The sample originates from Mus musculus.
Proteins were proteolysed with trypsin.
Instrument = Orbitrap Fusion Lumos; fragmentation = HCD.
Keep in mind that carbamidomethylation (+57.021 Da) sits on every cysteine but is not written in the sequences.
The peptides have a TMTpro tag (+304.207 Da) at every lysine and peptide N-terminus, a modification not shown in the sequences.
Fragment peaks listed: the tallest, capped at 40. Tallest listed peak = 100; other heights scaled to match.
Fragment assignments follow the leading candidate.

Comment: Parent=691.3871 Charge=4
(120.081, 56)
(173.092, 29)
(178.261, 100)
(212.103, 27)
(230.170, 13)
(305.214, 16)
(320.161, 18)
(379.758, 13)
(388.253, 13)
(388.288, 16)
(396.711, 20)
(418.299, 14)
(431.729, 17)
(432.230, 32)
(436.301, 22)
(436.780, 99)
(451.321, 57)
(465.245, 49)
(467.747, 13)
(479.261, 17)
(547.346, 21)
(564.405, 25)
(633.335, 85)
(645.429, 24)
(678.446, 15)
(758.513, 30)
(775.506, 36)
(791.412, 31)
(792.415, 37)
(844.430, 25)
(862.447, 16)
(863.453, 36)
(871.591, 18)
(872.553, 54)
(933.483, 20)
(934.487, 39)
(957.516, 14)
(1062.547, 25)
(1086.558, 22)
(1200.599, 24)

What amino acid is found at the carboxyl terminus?
The residue is lysine (K).

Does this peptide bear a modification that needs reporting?
No, there is none to report.

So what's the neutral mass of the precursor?
M = (m/z − 1.00728) × 4 = 2761.519 Da.

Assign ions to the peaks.
y1+ +K 451.321 | y2+ +I 564.405 | y3+ +N 678.446 | y4+ +P 775.506 | y4++ 388.253 | y5+ +P 872.553 | y5++ 436.780 | b1+ +C 465.245 | b3+ +PA 633.335 | b5+ +PN 844.430 | b6+ +L 957.516 | b7+ +E 1086.558 | b9+ +GG 1200.599 | PN internal 212.103 | F immonium 120.081 | tag ion 305.214

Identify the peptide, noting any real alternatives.
- CPAPNLEGGPSVFIFPPNIK (secure)